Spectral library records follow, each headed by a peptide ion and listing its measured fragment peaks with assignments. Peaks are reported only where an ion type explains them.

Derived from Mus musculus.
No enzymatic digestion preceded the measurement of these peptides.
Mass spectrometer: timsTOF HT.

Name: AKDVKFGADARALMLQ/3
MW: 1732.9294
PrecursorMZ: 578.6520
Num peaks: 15
260.160 10 y2
297.150 6 b3-18
343.197 5 internal KDV
542.328 5 b5
660.856 6 y12(2+)
672.377 38 b13(2+)
710.383 5 y13(2+)
728.893 9 b14-18(2+)
737.895 100 b14(2+)
767.908 30 y14(2+)
794.438 98 b15(2+)
831.954 8 y15(2+)
899.479 5 y8-18
932.488 7 b9
1045.543 9 y10
P(correct): 0.99

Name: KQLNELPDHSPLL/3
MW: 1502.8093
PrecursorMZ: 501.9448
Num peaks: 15
307.171 22 b5(2+)
429.273 10 y4
559.280 13 y10-17(2+)
581.794 41 b10(2+)
585.335 17 a5
596.300 14 b5-17
613.332 41 b5
615.337 16 y11-18(2+)
621.316 12 b11-18(2+)
630.318 44 b11(2+)
678.361 22 b12-17(2+)
686.868 45 b12(2+)
687.365 55 b12(2+) 13C
726.410 12 b6
778.410 100 y7
P(correct): 0.99